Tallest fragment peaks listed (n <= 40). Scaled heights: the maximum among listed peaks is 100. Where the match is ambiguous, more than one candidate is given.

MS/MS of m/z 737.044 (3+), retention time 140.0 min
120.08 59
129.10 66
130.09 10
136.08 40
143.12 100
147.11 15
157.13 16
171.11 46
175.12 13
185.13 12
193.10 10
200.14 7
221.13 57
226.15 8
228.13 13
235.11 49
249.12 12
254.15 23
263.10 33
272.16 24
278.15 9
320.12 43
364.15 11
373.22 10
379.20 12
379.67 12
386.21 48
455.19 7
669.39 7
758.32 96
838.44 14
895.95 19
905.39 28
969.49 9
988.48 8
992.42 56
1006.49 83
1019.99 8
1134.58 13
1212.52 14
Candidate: GLTFDSGGLNLKPSGSGIETMK (confidence 90%)
Mods: none
Theoretical neutral mass: 2208.1096 Da
Explained intensity: 55%
Bond coverage: 9 of 21
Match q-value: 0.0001
Observed mass: 2208.110 Da
Residues whose order the peaks leave open: G1-L2, S6-L11, P13-E19
Ion assignments:
143.12: a2
1006.49: y10
129.10: y1-H2O
120.08: immonium F
221.13: internal TF-CO
171.11: b2
272.16: b3
254.15: b3-H2O
895.95: y18 2+
147.11: y1
838.44: y17 2+
1134.58: y11
228.13: internal LN
379.20: y3
249.12: internal TF
364.15: internal TFD
130.09: y1-NH3
278.15: y2
969.49: y19 2+
988.48: y10-H2O
226.15: internal KP
200.14: internal LN-CO
Likely interfering peptide: DFGYSFPC[Carbamidomethyl]DGPGR (2+, m/z 737.81): y1 175.12, b2 263.10, b3 320.12, y4 386.21, y7 758.32, y8 905.39, y9 992.42, y11 1212.52

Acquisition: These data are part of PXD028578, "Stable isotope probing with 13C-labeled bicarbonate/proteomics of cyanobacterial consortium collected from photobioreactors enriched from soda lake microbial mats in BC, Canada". Sample details: organism: cyanobacterial consortium (Candidatus Phormidium alkaliphilum with heterotrophic bacteria); material: cell pellet; treatment: 13C-bicarbonate (2% 13C); setting: stirred photobioreactor, 16:8 h light:dark. Protease for the digest: trypsin. Acquired on Q Exactive with HCD.